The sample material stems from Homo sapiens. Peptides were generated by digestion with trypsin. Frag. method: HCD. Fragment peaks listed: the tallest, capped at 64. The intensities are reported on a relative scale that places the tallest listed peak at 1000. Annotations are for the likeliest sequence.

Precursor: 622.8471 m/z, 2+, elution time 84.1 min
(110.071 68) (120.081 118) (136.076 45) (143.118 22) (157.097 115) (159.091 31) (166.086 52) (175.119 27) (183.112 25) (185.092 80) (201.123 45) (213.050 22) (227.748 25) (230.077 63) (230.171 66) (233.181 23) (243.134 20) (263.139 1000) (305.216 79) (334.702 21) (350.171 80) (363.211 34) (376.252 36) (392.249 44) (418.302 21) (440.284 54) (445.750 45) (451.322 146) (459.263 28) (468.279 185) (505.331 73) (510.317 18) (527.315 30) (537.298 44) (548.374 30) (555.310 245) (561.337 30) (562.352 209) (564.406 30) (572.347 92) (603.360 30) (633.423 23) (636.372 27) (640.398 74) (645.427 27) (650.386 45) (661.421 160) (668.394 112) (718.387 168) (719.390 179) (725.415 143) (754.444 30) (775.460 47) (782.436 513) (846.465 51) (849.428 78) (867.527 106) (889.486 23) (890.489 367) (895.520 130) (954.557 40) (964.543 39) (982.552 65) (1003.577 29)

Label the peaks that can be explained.
166.086: y1, 263.139: y2, 350.171: y3, 468.279: b1, 555.310: b2, 668.394: b3, 725.415: b4, 782.436: b5, 895.520: b6, 982.552: b7, 537.298: b2-H2O, 650.386: b3-H2O, 964.543: b7-H2O, 440.284: a1, 527.315: a2, 640.398: a3, 754.444: a5, 867.527: a6, 954.557: a7, 157.097: int SP-CO, 183.112: int SI-H2O, 185.092: int SP, 201.123: int SI, 120.081: immonium F, 136.076: immonium Y, 305.216: whole tag

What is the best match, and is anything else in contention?
(+304.21)-YSIGGLSPF, 0.99

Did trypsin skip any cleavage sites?
No.

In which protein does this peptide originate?
Receptor-type tyrosine-protein phosphatase F (PTPRF, P10586), residues 374 to 382.

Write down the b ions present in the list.
b1, b2, b3, b4, b5, b6 and b7.